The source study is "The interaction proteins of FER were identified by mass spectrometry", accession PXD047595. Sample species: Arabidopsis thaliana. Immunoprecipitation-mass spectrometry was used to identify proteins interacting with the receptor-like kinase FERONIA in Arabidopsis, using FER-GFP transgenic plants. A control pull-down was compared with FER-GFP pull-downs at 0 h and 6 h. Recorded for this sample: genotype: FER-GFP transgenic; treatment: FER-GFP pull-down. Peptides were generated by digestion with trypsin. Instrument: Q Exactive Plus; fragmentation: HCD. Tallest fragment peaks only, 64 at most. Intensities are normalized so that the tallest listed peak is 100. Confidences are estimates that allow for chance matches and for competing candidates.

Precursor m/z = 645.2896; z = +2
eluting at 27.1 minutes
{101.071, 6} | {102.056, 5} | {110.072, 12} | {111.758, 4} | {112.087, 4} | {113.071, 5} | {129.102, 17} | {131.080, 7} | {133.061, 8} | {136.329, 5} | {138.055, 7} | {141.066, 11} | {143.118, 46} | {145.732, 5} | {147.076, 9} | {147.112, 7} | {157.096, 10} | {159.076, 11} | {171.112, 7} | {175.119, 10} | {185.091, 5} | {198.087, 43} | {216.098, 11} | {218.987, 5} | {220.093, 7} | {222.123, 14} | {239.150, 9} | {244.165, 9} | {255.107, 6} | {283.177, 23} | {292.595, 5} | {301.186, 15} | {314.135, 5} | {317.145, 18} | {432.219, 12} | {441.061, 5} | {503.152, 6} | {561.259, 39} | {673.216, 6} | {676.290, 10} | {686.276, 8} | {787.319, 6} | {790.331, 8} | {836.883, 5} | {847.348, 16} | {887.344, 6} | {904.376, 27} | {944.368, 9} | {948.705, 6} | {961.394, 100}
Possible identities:
1) GTGIGGGNDEREQ - 0.99
Mods: none
Precursor mass error: +0.2 ppm
Bond coverage: 10 of 12
Precursor neutral mass: 1288.565 Da
Stretches of unproven order: G1-T2, R11-E12
Fragment matches: 147.076: y(1) +Q | 432.219: y(3) +RE | 561.259: y(4) +E | 676.290: y(5) +D | 790.331: y(6) +N | 847.348: y(7) +G | 904.376: y(8) +G | 961.394: y(9) +G | 159.076: b(2) +GT | 216.098: b(3) +G | 887.344: y(8)-17 | 944.368: y(9)-17 | 141.066: b(2)-18 | 198.087: b(3)-18 | 131.080: a(2) | 143.118: GI-28 internal | 171.112: GI internal | 101.071: imm(Q) | 102.056: imm(E) | 112.087: imm(R-17)